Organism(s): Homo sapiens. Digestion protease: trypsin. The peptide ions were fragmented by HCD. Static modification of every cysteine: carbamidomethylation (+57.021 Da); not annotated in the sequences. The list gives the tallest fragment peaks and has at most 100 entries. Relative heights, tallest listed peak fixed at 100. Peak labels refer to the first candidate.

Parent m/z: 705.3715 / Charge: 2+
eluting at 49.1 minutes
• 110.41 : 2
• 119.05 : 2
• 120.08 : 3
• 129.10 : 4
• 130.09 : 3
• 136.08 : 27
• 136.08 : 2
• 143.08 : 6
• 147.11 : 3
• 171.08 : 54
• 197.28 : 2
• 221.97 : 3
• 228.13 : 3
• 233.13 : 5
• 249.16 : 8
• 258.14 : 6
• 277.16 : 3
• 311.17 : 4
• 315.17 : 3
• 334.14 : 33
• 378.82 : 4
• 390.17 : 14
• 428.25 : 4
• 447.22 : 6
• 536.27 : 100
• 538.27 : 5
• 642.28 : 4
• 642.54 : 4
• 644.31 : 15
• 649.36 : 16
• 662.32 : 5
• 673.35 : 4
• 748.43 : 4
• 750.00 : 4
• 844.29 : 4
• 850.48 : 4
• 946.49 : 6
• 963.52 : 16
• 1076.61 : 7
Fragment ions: [(129.10, "y1-H2O"), (130.09, "y1-NH3"), (136.08, "Imm-Y"), (143.08, "a1"), (147.11, "y1"), (171.08, "b1"), (228.13, "int LN"), (249.16, "int YL-CO"), (258.14, "y2-H2O"), (277.16, "int YL"), (315.17, "int NTV"), (334.14, "b2"), (390.17, "int PYE"), (428.25, "int LNTV"), (447.22, "b3"), (536.27, "y4"), (644.31, "b5-H2O"), (649.36, "y5"), (662.32, "b5"), (748.43, "y6"), (946.49, "y8-NH3"), (963.52, "y8")]
Peptide call: [Acetyl]-QYLNTVIPYEK (prob. 0.99)
PTMs: acetylation on the N-terminus
Precursor mass error: +3.3 ppm
Intensity explained: 84%
Bond coverage: 7 of 10
Protein match: Fasciculation and elongation protein zeta-1 (FEZ1, Q99689)
Residues: 340-350
Taxon: Homo sapiens
Precursor neutral mass: 1408.728 Da